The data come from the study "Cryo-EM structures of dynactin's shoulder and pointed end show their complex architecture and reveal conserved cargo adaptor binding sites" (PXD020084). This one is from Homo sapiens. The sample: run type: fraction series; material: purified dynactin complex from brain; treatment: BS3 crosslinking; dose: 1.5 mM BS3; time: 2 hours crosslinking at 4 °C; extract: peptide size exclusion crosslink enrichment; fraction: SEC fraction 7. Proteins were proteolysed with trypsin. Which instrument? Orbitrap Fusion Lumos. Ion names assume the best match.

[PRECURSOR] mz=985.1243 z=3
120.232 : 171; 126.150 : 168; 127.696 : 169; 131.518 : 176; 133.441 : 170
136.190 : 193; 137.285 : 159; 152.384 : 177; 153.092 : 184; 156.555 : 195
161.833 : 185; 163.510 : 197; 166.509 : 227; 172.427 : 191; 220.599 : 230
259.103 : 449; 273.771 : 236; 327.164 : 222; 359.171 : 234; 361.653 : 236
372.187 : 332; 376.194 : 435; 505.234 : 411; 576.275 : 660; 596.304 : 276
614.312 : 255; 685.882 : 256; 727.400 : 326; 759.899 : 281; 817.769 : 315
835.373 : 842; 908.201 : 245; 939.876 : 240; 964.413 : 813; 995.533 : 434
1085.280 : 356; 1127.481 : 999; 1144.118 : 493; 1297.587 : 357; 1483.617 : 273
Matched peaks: b3 259.103, y3-NH3 359.171, b4 372.187, y3 376.194, y4 505.234, y5 576.275, b6-H2O 596.304, b6 614.312, b7 727.400, y7 835.373, y8 964.413, y9 1127.481, y11 1297.587
Suggested sequence: SNGILEIPNFQQEDAGLYEC(+57.02)VAENSR (prob. 90%)
Chemical formula: C125H193N35O46S
Calculated mass: 2952.3560 Da
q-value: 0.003
Protein: Contactin-4 (CNTN4, Q8IWV2)
Species: Homo sapiens
Observed mass: 2952.351 Da